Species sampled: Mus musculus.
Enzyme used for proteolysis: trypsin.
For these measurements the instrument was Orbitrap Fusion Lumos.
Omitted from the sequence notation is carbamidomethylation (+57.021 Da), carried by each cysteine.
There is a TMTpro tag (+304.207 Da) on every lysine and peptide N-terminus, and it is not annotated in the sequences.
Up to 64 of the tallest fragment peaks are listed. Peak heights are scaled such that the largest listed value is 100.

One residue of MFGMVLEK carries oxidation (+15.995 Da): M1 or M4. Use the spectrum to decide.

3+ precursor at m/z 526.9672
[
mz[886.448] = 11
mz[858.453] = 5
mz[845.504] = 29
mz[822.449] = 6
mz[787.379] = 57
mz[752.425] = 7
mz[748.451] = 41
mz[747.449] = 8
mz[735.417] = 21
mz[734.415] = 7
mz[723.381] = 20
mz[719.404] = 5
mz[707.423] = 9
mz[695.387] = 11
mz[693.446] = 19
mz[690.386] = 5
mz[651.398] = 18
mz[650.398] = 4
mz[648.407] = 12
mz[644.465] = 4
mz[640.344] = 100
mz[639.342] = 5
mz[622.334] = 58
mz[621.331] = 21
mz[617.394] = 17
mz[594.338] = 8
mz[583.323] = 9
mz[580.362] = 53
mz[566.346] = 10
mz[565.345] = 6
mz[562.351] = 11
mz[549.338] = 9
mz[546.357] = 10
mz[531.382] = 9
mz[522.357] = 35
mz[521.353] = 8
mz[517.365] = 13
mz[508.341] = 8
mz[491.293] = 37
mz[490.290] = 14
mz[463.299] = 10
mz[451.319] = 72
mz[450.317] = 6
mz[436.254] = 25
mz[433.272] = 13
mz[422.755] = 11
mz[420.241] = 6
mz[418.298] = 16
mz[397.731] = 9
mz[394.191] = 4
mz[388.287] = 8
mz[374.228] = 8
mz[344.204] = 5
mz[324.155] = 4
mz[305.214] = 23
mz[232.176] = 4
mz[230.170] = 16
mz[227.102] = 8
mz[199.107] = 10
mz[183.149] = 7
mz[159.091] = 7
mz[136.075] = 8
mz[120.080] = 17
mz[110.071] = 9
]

The modification is placed on M4, which gives MFGM(ox)VLEK. The modification must be on M4, not on M1, to fit b1 at 436.254, b2 at 583.323 and b3 at 640.344.

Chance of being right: 99%
Annotated peaks:
mz,ion
120.080,imm. F
305.214,intact tag
436.254,b1
451.319,y1
562.351,y2-18
580.362,y2
583.323,b2
622.334,b3-18
640.344,b3
693.446,y3
723.381,b4-64
787.379,b4
822.449,b5-64
858.453,a5
886.448,b5
Likely co-fragmented peptide: WMIPPEAK [z=3] - y2 522.357, y3 651.398, b3 735.417, y4 748.451, y5 845.504